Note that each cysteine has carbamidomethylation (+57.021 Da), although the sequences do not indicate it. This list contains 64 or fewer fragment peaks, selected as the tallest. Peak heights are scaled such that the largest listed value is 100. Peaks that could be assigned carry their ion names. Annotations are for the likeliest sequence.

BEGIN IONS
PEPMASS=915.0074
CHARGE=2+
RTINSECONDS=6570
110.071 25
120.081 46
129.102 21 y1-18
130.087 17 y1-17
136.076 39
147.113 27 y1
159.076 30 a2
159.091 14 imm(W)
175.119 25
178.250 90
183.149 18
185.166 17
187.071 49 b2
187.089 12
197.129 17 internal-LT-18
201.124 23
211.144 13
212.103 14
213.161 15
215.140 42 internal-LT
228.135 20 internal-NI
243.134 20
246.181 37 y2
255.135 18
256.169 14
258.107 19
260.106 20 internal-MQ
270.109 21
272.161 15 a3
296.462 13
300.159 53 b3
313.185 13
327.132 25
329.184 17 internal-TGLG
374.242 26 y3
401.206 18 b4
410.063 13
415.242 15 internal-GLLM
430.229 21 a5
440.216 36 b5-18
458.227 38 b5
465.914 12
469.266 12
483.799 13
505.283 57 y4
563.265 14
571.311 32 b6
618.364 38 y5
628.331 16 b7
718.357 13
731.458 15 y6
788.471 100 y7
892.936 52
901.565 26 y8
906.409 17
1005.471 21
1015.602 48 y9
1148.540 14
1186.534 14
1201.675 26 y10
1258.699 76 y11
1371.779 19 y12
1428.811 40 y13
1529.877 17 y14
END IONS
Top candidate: DALTGLGWNIGLLMQVK - 0.99
Modified residues: none | Molecular formula: C83H137N21O23S | Calculated mass: 1827.9917 Da | Matched intensity: 61% | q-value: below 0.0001

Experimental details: Sample source (organism): Moorella thermoacetica ATCC 39073. Experimental condition: strain: ATCC 39073. Protein digestion was performed with trypsin. Instrument = Orbitrap Fusion Lumos; fragmentation = HCD.